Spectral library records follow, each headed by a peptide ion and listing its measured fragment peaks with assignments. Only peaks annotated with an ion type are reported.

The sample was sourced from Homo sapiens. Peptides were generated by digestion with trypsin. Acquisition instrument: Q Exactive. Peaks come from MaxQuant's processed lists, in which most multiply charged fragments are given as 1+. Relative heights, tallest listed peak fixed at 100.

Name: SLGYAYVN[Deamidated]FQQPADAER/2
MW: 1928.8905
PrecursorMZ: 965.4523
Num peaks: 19
201.1232 14 b2
258.1446 21 b3
284.1243 8 internal-PAD
292.1291 17 internal-GYA
375.1985 52 y3
474.2353 16 b5-H2O
490.2263 7 y4
641.2848 9 y6-NH3
658.3145 55 y6
769.3431 10 y7-NH3
786.3729 14 y7
897.4043 8 y8-NH3
914.4313 21 y8
1061.4991 91 y9
1159.5044 16 y10-NH3
1176.5276 100 y10
1275.5955 50 y11
1438.6600 31 y12
1509.6929 24 y13
Certainty: 99%

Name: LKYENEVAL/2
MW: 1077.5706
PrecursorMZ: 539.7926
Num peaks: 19
203.1391 100 y2
242.1856 23 b2
325.1511 5 internal-NEV-H2O
343.1606 29 internal-NEV
355.1252 18 internal-ENE-H2O
373.1352 15 internal-ENE
405.2492 15 b3
407.1577 26 internal-YEN
472.2041 4 internal-ENEV
534.2931 12 b4
536.1974 52 internal-YENE
631.3096 11 b5-NH3
648.3315 13 b5
749.3799 4 a6
759.3675 6 b6-H2O
760.3492 24 b6-NH3
777.3801 69 b6
859.4250 4 b7-NH3
876.4473 5 b7
Certainty: 99%